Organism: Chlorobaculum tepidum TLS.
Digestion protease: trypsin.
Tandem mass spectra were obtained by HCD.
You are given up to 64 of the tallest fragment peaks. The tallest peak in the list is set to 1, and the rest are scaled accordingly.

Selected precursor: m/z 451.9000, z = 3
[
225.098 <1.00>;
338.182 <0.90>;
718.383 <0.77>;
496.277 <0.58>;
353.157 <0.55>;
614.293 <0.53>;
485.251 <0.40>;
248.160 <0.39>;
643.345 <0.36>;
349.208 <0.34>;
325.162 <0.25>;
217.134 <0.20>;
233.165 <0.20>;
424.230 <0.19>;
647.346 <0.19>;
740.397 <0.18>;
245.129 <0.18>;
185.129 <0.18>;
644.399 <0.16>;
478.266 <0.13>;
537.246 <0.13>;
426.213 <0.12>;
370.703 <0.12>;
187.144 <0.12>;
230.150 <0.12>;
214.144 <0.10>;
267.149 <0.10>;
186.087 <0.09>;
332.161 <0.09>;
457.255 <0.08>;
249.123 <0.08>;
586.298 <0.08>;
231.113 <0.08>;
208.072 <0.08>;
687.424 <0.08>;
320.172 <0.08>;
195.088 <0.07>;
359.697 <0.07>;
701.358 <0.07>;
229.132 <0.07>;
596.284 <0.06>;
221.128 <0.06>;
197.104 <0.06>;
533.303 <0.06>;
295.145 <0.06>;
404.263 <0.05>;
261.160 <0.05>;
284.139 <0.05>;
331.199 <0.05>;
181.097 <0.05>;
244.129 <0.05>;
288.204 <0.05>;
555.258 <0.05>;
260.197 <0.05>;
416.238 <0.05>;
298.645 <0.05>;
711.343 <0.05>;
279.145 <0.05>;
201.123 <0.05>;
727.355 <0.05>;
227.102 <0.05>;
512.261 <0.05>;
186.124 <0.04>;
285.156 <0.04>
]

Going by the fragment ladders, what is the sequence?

The precursor sits at m/z 451.9000 with charge 3+, so the neutral mass is 1352.678 Da.

Reading the y ions from the C-terminus, with water plus a proton (19.018) as the start:
y2 248.160: +229.142 = maybe K + T; order not shown
y3 349.208: +101.048 = T
y4 496.277: +147.069 = F
y5 643.345: +147.068 = F
y6 740.397: +97.052 = P
From the last y ion to the whole peptide (MH+): 613.29 = unidentified residues

With a proton (1.007) as the starting point, the b ladder from the N-terminus reads:
b2 225.098: +224.091 = maybe H + S; order not shown
b3 338.182: +113.084 = L/I
b4 485.251: +147.069 = F
b5 614.293: +129.042 = E
b6 711.343: +97.050 = P

Combined: [224.091 Da]LFEPFFT[229.142 Da]. These steps give only the mass of each gap. Mass does not tell L from I, so L stands for either.

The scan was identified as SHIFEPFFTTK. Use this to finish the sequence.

224.091: SH, 224.091 by calculation
229.142: TK, 229.143 by calculation
The peptide's calculated mass is 1352.676 Da.

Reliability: 99%
Ions assigned:
248.160  y2
349.208  y3
496.277  y4
643.345  y5
740.397  y6
370.703  y6++
225.098  b2
338.182  b3
485.251  b4
614.293  b5
711.343  b6
230.150  y2-H2O
331.199  y3-H2O
478.266  y4-H2O
320.172  b3-H2O
596.284  b5-H2O
298.645  b5-H2O++
197.104  a2
457.255  a4
586.298  a5
217.134  internal PF-CO
221.128  internal FT-CO
227.102  internal EP
231.113  internal FT-H2O
233.165  internal IF-CO
245.129  internal PF
249.123  internal FT
261.160  internal IF
267.149  internal FF-CO
295.145  internal FF